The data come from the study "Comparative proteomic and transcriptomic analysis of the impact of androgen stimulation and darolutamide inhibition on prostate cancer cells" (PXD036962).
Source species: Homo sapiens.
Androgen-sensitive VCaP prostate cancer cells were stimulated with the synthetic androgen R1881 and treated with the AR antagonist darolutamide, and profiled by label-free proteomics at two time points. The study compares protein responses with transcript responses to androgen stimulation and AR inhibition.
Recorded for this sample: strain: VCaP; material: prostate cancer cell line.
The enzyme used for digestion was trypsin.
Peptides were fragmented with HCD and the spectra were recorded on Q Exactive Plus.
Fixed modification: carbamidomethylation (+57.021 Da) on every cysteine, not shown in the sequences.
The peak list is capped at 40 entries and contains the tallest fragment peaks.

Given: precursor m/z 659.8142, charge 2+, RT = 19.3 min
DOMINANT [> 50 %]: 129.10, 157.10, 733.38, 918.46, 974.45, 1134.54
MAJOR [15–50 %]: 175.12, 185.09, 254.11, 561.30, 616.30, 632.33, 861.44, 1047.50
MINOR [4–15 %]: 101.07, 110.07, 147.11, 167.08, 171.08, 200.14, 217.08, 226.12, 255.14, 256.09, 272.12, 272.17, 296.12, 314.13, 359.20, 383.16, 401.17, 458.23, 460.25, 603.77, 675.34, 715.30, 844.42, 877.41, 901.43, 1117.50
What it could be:
  SPSEGQTATTSPR | very high, 99%
PTMs: none
Molecular formula: C52H87N17O23
Precursor mass error: -1.7 ppm
Matched intensity: 67%
Bond coverage: 12 of 12
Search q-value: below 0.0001
Neutral mass: 1317.614 Da
Order not fixed by the main ion series: none
Fragment annotation:
y9	918.46
y7	733.38
y11	1134.54
a2	157.10
b2	185.09
y6	632.33
y10	1047.50
y5	561.30
y1	175.12
b3-H2O	254.11
y8	861.44
y12^2	616.30
b4-H2O	383.16
b3	272.12
y3	359.20
y2	272.17
y9-NH3	901.43
PSE internal	314.13
y2-NH3	255.14
b4	401.17
b2-H2O	167.08
SE internal	217.08
Q immonium	101.07
PSE-H2O internal	296.12
y11-NH3	1117.50
y4	460.25